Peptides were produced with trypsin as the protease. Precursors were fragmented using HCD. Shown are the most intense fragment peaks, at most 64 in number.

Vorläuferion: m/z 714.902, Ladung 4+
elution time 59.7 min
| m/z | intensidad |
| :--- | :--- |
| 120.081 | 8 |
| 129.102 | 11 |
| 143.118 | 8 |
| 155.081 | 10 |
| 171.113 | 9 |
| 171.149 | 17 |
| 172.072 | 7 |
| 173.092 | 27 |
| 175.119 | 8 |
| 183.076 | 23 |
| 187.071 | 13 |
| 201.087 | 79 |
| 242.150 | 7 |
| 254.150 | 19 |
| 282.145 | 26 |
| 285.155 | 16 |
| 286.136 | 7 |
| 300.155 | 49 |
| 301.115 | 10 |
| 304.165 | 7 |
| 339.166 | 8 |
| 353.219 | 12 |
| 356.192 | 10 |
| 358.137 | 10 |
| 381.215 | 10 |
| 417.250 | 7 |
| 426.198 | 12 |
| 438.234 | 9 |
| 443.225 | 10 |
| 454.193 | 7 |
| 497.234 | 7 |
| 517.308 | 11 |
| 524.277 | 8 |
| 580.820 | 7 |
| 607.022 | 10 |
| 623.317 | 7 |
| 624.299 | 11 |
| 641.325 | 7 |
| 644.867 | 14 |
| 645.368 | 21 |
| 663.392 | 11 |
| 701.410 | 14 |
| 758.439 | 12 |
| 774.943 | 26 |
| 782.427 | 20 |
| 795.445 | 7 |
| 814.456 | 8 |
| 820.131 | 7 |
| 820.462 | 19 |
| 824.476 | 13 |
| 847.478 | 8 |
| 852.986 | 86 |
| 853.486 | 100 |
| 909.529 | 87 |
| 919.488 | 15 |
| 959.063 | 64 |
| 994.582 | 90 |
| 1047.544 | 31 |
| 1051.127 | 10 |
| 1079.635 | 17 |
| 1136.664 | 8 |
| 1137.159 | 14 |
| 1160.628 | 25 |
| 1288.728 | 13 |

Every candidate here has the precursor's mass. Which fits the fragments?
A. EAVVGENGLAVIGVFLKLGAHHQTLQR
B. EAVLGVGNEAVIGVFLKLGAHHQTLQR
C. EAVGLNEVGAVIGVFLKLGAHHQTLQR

Candidate A. The b and y ion matches total 26 for A, 22 for B and 24 for C.

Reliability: secure, 99%
Identified fragments: 120.081 = imm(F), 143.118 = int(AV-CO), 171.113 = int(AV), 172.072 = int(NG), 173.092 = a2, 175.119 = y1, 183.076 = b2-H2O, 187.071 = int(GE), 201.087 = b2, 242.150 = int(LQ), 282.145 = b3-H2O, 285.155 = int(NGL), 300.155 = b3, 301.115 = int(GEN), 304.165 = int(GVF), 356.192 = int(NGLA), 358.137 = int(GENG), 381.215 = b4-H2O, 417.250 = int(IGVF), 438.234 = b5-H2O, 517.308 = y4, 524.277 = y9++, 580.820 = y10++, 644.867 = y11++, 645.368 = y5, 663.392 = y18+++, 701.410 = y12++, 774.943 = y13++, 782.427 = y6, 814.456 = b24+++, 820.131 = y23+++, 820.462 = y23+++ iso1, 824.476 = y14++, 852.986 = y15++, 853.486 = y15++ iso1, 909.529 = y16++, 919.488 = y7, 959.063 = y17++, 994.582 = y18++, 1047.544 = y9, 1051.127 = y19++, 1079.635 = y20++, 1136.664 = y21++, 1137.159 = y21++ iso1, 1160.628 = y10, 1288.728 = y11